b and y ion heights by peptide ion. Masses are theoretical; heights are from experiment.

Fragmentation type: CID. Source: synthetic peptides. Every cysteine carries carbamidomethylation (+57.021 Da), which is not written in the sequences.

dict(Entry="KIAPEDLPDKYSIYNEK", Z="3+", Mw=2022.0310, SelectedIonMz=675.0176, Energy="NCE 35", mz=[242.186,313.223,390.198,458.724,522.772,539.319,553.262,554.306,628.812,635.838,654.346,666.346,685.354,735.896,742.867,753.378,767.430,807.388,817.427,855.915,874.449,891.433,916.441,938.970,947.975,979.509,1044.536,1107.604,1159.563,1256.616], abundance=[1,3,2,2,8,1,5,3,17,6,28,5,50,1,7,13,9,2,2,53,2,100,16,6,87,6,3,2,2,4], label=["b2","b3","y3","y7(2+)","y8(2+)","b5","y4","b10(2+)","y10(2+)","b11(2+)","b6","y5","y11(2+)","b13(2+)","y12(2+)","y6","b7","y13(2+)","b14(2+)","y14(2+)","b15(2+)","y15(2+)","y7","b16(2+)","y16(2+)","b9","y8","b10","y9","y10"])

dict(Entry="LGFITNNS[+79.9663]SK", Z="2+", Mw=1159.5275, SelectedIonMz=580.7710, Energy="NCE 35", mz=[234.145,318.181,401.143,431.265,495.718,515.186,524.229,532.313,629.229,646.356,730.277,760.399,843.361,990.429,1047.451], abundance=[2,24,5,11,23,8,9,100,15,2,55,1,17,2,3], label=["y2","b3","y3","b4","y8(2+)","y4","y9(2+)","b5","y5","b6","y6","b7","y7","y8","y9"])

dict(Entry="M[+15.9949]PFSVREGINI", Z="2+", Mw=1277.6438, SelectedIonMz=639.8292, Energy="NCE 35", mz=[245.095,246.145,351.201,359.229,367.686,392.164,416.250,432.208,460.718,479.196,517.260,517.785,545.293,566.311,574.282,578.264,701.394,734.365,800.462,863.408,887.495,920.429,1033.514,1034.563,1131.616,1147.556], abundance=[5,6,2,1,2,4,2,4,5,4,9,26,4,20,100,5,6,2,2,1,10,6,12,12,2,2], label=["b2","y2","y6(2+)","y3","b6(2+)","b3","y4","b7(2+)","b8(2+)","b4","b9(2+)","y9(2+)","y5","y10(2+)","b10(2+)","b5","y6","b6","y7","b7","y8","b8","b9","y9","y10","b10"])